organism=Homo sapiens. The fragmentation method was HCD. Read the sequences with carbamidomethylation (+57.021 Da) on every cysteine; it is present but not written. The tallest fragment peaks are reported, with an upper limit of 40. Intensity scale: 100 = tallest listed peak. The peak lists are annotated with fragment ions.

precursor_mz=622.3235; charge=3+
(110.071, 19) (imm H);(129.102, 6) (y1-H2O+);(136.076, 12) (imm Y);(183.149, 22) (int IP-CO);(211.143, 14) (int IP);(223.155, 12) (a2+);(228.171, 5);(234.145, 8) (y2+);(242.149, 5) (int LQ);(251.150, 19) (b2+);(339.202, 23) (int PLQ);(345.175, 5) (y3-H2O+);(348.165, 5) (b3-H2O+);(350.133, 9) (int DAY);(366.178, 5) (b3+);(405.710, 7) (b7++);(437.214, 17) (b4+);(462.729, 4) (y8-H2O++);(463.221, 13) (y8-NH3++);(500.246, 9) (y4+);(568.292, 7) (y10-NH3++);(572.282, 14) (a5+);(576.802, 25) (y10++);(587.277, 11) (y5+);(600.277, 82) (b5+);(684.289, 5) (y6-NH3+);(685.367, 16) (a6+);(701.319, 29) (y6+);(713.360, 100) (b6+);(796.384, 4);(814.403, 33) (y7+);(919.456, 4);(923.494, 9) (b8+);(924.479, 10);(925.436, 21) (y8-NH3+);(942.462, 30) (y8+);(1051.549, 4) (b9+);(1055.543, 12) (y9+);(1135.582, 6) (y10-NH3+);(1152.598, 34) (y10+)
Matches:
#1 HLDAYIPLQINSHESK	very strong
Mods: none
Calculated mass: 1863.9479 Da
Precursor error: +0.4 ppm
Matched intensity: 97%
Bond coverage: 12 of 15
From protein: PIH1 domain-containing protein 1 (PIH1D1, Q9NWS0)
Neutral mass: 1863.949 Da